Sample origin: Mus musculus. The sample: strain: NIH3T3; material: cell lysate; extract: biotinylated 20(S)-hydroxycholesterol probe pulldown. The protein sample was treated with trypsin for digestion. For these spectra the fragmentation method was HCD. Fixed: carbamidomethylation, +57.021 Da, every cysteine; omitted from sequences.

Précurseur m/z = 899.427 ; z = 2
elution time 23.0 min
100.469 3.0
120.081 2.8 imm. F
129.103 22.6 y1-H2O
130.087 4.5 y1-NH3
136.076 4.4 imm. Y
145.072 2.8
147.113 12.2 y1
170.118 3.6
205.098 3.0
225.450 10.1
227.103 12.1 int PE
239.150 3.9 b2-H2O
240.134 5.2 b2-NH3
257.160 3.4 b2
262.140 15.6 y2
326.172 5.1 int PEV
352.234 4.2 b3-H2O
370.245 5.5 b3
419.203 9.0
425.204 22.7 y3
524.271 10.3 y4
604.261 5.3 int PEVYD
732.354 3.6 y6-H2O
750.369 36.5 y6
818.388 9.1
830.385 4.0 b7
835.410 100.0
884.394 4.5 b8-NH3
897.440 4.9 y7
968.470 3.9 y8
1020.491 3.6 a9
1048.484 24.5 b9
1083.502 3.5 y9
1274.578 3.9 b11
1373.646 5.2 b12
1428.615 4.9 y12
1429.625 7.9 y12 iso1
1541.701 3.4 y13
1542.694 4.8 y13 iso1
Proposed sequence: KQLGCQDAFPEVYDK
Estimated probability: 0.99
Mods: only the fixed ones
Elemental formula: C79H120N20O26S
Intensity explained: 65%
Bond coverage: 10 of 14
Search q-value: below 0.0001
Observed mass: 1796.839 Da
Residues the ladder does not order: K1-Q2, G4-Q6, P10-E11